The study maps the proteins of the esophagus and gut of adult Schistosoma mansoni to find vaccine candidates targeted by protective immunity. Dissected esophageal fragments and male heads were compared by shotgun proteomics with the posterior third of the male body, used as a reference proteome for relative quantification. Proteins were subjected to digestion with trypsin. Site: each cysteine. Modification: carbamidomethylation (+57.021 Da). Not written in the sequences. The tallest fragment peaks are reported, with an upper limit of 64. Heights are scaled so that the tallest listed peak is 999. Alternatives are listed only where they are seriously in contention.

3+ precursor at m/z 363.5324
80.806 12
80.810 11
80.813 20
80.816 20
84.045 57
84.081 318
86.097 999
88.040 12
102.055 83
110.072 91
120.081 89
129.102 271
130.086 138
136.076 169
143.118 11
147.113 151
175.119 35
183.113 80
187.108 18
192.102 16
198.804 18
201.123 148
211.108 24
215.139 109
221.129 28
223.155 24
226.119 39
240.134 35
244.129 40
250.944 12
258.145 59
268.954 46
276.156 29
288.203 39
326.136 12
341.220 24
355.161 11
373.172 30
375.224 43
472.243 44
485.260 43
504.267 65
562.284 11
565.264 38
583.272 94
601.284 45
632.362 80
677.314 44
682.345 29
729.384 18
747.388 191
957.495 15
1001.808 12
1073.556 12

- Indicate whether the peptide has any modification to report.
  Negative.

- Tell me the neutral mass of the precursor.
  Neutral mass: 1087.575 Da; formula: (m/z − 1.00728) × 3.

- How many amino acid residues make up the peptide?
  It contains 9 residues.

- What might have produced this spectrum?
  {"IEVDKEVEK": "confident"}

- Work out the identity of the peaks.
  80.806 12 none
80.810 11 none
80.813 20 none
80.816 20 none
84.045 57 imm E-18
84.081 318 imm K-17
86.097 999 imm L/I
88.040 12 imm D
102.055 83 imm E
110.072 91 none
120.081 89 none
129.102 271 y(1)-18
130.086 138 y(1)-17
136.076 169 none
143.118 11 none
147.113 151 y(1)
175.119 35 none
183.113 80 none
187.108 18 none
192.102 16 none
198.804 18 none
201.123 148 none
211.108 24 none
215.139 109 a(2)
221.129 28 none
223.155 24 none
226.119 39 none
240.134 35 none
244.129 40 internal DK
250.944 12 none
258.145 59 y(2)-18
268.954 46 none
276.156 29 y(2)
288.203 39 none
326.136 12 none
341.220 24 none
355.161 11 internal DKE-18
373.172 30 internal DKE
375.224 43 y(3)
472.243 44 internal EVDK
485.260 43 none
504.267 65 y(4)
562.284 11 none
565.264 38 none
583.272 94 none
601.284 45 none
632.362 80 y(5)
677.314 44 none
682.345 29 none
729.384 18 y(6)-18
747.388 191 y(6)
957.495 15 y(8)-18
1001.808 12 none
1073.556 12 none

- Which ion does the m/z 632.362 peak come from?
  Peak m/z 632.362 -> y(5): the last 5 residues (KEVEK), charge 1+.

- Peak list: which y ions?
  y1, y2, y3, y4, y5 and y6.